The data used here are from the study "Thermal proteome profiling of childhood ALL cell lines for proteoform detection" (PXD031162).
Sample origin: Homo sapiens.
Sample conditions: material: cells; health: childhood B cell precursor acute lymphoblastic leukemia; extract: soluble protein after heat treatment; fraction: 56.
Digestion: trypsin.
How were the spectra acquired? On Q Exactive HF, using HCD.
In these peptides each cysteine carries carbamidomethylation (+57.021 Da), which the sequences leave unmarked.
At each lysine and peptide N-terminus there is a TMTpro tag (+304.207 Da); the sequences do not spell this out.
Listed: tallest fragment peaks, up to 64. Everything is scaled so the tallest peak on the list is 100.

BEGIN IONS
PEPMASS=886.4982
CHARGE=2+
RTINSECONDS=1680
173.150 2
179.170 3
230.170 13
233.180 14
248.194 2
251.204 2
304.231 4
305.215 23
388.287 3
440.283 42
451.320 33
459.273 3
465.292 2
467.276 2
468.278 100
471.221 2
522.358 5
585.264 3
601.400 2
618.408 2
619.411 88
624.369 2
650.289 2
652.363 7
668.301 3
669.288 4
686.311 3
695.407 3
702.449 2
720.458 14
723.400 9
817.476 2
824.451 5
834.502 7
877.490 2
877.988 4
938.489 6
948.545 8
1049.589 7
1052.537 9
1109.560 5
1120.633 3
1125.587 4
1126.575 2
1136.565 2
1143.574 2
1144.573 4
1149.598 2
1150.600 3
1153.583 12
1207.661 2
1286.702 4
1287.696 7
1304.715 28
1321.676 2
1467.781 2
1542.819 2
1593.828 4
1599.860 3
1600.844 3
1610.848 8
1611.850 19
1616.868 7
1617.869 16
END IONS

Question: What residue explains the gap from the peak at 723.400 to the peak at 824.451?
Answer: The residue matching the gap of 101.051 is threonine (T), residue mass 101.048.

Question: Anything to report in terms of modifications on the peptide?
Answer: No, none to report.

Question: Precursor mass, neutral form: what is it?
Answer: The expression (m/z − 1.00728) × 2 evaluates to 1770.982 Da.

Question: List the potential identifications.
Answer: YPSATNNTPAK
ID confidence: 99%

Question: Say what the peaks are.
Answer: 451.320 [y1] | 522.358 [y2] | 619.411 [y3] | 720.458 [y4] | 834.502 [y5] | 948.545 [y6] | 1049.589 [y7] | 1120.633 [y8] | 1207.661 [y9] | 1304.715 [y10] | 468.278 [b1] | 652.363 [b3] | 723.400 [b4] | 824.451 [b5] | 938.489 [b6] | 1052.537 [b7] | 1153.583 [b8] | 1321.676 [b10] | 601.400 [y3-H2O] | 702.449 [y4-H2O] | 817.476 [y5-NH3] | 1286.702 [y10-H2O] | 1287.696 [y10-NH3] | 1136.565 [b8-NH3] | 440.283 [a1] | 624.369 [a3] | 695.407 [a4] | 1125.587 [a8] | 877.490 [p-H2O++] | 877.988 [p-NH3++] | 471.221 [PSATN internal] | 585.264 [PSATNN internal] | 305.215 [tag ion]

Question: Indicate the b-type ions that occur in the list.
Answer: b1, b3, b4, b5, b6, b7, b8 and b10.

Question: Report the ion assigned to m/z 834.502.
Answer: The ion y5 gives the peak at m/z 834.502; it corresponds to the last 5 residues (NTPAK), charge 1+.

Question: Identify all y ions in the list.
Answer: y1, y2, y3, y4, y5, y6, y7, y8, y9 and y10.